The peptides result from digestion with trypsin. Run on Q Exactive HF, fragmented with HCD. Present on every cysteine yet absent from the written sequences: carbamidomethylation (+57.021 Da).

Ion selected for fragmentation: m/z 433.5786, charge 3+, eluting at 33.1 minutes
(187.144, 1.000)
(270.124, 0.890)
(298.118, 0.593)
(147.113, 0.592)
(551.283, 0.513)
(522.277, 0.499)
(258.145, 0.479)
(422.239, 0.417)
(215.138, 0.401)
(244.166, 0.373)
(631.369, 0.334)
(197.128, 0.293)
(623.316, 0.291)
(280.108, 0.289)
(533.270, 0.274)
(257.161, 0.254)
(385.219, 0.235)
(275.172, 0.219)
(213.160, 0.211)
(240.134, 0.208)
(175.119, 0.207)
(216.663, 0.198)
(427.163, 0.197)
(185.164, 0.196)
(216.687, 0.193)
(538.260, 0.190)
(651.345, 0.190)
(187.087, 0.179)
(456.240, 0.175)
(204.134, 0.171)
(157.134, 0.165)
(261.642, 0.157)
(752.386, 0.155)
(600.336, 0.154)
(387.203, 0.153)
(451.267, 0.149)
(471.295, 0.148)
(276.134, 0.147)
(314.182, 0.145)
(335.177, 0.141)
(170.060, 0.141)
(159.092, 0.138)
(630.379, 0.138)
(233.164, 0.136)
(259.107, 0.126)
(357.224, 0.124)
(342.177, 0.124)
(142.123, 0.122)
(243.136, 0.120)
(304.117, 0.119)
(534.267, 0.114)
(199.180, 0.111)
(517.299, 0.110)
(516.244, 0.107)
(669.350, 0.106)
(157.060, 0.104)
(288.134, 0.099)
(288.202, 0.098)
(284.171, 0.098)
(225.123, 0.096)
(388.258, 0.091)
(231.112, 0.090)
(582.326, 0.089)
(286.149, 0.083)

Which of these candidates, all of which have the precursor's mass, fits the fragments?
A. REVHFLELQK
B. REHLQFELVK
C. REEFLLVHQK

Pick A, REVHFLELQK. b and y ions matched to peaks: 12 for A, 2 for B and 3 for C.

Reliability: near certain
Fragment annotation: 147.113 = y1; 257.161 = y2-H2O; 258.145 = y2-NH3; 261.642 = b4²⁺; 275.172 = y2; 286.149 = b2; 335.177 = b5²⁺; 357.224 = a3; 385.219 = b3; 388.258 = y3; 456.240 = b7²⁺; 517.299 = y4; 522.277 = b4; 630.379 = y5; 669.350 = b5